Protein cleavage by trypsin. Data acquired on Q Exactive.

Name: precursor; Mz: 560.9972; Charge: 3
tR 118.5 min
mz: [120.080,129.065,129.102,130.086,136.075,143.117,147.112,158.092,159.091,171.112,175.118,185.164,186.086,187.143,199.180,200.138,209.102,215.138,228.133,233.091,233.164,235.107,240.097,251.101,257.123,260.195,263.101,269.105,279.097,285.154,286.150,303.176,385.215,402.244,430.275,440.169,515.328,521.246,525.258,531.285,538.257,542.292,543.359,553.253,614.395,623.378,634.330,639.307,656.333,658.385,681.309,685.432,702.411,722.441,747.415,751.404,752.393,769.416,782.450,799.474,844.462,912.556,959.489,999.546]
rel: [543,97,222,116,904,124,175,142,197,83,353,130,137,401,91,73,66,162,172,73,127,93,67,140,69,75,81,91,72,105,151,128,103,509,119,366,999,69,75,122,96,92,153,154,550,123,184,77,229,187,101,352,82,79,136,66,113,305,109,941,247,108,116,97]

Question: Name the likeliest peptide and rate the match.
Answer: TLQQANLLNAVIVQR, firm, 99%

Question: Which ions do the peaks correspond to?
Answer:
143.117 int AV-CO
158.092 y1-NH3
171.112 int AV
175.118 y1
186.086 int AN
187.143 a2
200.138 int NL-CO
215.138 b2
228.133 int NL
257.123 int QQ
285.154 int NAV
286.150 y2-NH3
303.176 y2
385.215 y3-NH3
402.244 y3
515.328 y4
542.292 b5
614.395 y5
639.307 b6-NH3
656.333 b6
685.432 y6
751.404 b7-H2O
752.393 b7-NH3
769.416 b7
782.450 y7-NH3
799.474 y7
912.556 y8

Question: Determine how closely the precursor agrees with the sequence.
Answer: Against the calculated m/z of 560.9967, the error is +0.9 ppm.